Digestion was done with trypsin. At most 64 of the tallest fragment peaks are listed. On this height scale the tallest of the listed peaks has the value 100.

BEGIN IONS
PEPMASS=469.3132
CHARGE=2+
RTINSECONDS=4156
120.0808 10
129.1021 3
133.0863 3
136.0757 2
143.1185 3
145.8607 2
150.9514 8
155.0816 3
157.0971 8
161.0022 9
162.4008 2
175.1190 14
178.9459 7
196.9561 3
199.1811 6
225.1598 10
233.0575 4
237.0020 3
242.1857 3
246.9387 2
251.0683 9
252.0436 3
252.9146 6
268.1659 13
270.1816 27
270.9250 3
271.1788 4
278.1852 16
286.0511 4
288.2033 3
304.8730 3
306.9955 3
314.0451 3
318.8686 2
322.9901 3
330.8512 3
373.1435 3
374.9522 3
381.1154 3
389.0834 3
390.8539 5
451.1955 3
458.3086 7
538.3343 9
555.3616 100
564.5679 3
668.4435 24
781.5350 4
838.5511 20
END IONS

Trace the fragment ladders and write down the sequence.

In neutral form, the 2+ precursor at m/z 469.3132 has a mass of 936.612 Da.

Starting from water plus a proton (19.018), the y series reads from the C-terminus:
y1 175.1190: +156.1012 = R
y2 288.2033: +113.0843 = L/I
y4 458.3086: +170.1053 = a gap that fits A + V, or G + L/I (order open)
y5 555.3616: +97.0530 = P
y6 668.4435: +113.0819 = L/I
y7 781.5350: +113.0915 = L/I
y8 838.5511: +57.0161 = G
Going from the last y ion to the whole peptide (MH+): 99.07 = V

The b ladder begins at 1.007 (a proton) and is read from the N-terminus:
b 157.0971: +156.0898 = a gap that fits R, or G + V (order open)
b 270.1816: +113.0845 = L/I

What the steps support is VGLLP[170.1053]LR; they leave the rest open. Read L as L or I.

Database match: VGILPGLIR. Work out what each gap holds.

170.1053: GL, 170.106 by calculation
Its calculated mass is 936.612 Da, and the precursor gives 936.612.

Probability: 99%
Peak assignments: y1 175.12, y2 288.20, y4 458.31, y5 555.36, y5++ 278.19, y6 668.44, y7 781.54, y8 838.55, b2 157.10, b3 270.18, y2-NH3 271.18, y5-NH3 538.33, a2 129.10, a3 242.19, int PG 155.08, int LPG 268.17